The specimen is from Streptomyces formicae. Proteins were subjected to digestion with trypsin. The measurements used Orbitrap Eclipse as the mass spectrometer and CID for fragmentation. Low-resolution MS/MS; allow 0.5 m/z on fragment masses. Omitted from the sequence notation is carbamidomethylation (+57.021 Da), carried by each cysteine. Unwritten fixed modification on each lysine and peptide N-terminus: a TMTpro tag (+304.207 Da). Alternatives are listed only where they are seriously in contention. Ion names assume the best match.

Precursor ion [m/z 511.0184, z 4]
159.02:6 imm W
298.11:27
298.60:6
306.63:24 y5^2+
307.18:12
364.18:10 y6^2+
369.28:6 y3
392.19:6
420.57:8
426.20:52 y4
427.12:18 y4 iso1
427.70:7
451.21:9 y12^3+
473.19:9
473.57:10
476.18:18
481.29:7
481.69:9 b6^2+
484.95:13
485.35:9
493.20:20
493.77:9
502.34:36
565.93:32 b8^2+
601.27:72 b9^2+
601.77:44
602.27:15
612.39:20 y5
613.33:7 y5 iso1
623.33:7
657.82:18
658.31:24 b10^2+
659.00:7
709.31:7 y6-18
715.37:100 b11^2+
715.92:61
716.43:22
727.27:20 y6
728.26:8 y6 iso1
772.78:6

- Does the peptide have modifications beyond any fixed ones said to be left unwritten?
  Nope.

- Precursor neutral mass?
  With 1.00728 as the proton mass, (m/z − 1.00728) × 4 = 2040.044 Da.

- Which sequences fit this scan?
  VSAERDPAALDWGGHR - near certain